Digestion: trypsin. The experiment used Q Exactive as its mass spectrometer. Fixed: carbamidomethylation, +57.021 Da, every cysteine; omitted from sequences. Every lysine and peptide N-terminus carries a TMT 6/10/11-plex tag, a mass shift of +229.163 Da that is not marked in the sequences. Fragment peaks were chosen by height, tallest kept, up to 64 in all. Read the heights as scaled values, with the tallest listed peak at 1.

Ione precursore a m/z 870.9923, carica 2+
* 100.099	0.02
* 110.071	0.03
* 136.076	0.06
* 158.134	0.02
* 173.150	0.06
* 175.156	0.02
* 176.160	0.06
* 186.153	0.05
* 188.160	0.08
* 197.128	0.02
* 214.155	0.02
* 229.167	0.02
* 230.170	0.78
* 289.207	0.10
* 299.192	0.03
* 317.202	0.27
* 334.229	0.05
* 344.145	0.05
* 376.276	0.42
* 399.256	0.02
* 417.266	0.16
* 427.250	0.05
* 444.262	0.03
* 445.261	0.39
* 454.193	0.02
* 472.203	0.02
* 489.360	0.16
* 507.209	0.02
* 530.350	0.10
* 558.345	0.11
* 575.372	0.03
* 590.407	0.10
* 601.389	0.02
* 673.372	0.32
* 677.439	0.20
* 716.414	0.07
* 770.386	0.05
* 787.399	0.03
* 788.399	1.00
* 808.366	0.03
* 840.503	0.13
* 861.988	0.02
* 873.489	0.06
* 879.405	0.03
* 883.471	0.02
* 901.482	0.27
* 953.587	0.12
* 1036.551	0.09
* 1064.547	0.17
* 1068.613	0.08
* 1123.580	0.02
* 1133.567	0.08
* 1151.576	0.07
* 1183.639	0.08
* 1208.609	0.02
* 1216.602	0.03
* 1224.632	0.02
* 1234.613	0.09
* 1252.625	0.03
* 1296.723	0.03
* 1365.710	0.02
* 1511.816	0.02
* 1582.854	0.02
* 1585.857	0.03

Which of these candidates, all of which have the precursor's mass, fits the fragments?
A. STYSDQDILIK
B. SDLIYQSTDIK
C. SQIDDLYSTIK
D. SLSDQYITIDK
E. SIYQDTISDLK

C, which is SQIDDLYSTIK.

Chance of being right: 0.99
Interpreted peaks:
ion	m/z
Y immonium	136.076
whole tag	230.170
a1	289.207
b1	317.202
int. IDD	344.145
y1	376.276
a2	417.266
b2-H2O	427.250
b2	445.261
int. QIDD	472.203
y2	489.360
int. DDLY	507.209
a3	530.350
b3	558.345
y3	590.407
b4	673.372
y4	677.439
b5-H2O	770.386
b5	788.399
y5	840.503
p-H2O++	861.988
a6	873.489
b6-H2O	883.471
b6	901.482
y6	953.587
a7	1036.551
b7	1064.547
y7	1068.613
a8	1123.580
b8-H2O	1133.567
b8	1151.576
y8	1183.639
a9	1224.632
b9-H2O	1234.613
b9	1252.625
y9	1296.723
b10	1365.710